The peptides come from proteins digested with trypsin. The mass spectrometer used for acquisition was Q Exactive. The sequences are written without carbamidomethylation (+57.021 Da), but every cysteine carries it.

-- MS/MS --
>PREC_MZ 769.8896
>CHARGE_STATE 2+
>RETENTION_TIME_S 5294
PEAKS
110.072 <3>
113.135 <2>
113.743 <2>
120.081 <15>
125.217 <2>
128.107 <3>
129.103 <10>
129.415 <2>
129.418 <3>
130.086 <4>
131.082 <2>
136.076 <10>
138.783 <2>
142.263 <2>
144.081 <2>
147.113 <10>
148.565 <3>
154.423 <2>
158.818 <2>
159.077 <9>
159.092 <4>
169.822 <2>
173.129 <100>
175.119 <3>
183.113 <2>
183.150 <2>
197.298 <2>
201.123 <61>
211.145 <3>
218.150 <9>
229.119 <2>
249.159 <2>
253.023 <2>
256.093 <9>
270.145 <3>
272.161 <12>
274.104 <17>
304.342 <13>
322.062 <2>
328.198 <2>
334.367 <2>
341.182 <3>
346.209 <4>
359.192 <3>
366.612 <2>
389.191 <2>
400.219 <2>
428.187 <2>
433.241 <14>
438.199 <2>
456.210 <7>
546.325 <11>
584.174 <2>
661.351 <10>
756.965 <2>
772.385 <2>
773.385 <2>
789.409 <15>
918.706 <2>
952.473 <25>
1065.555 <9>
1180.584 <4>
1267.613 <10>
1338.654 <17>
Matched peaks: {"y1": 147.113, "y2": 218.150, "y3": 346.209, "y4": 433.241, "y5": 546.325, "y6": 661.351, "y7": 789.409, "y8": 952.473, "y9": 1065.555, "y10": 1180.584, "y11": 1267.613, "y12": 1338.654, "b2": 201.123, "b3": 272.161, "b4": 359.192, "y1-H2O": 129.103, "y1-NH3": 130.086, "y3-H2O": 328.198, "y7-NH3": 772.385, "b2-H2O": 183.113, "b4-H2O": 341.182, "b5-H2O": 456.210, "a2": 173.129, "internal-AS-CO": 131.082, "internal-AS": 159.077, "internal-DL": 229.119, "internal-ASD-H2O": 256.093, "internal-ASD": 274.104, "internal-LSQA": 400.219, "imm(Y)": 136.076}
Putative peptide: SIASDLYQDLSQAK (near certain)
Elemental formula: C66H107N17O25
Precursor error: +1.5 ppm
Intensity explained: 79%
Bond coverage: 12 of 13
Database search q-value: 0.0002
Measured neutral mass: 1537.765 Da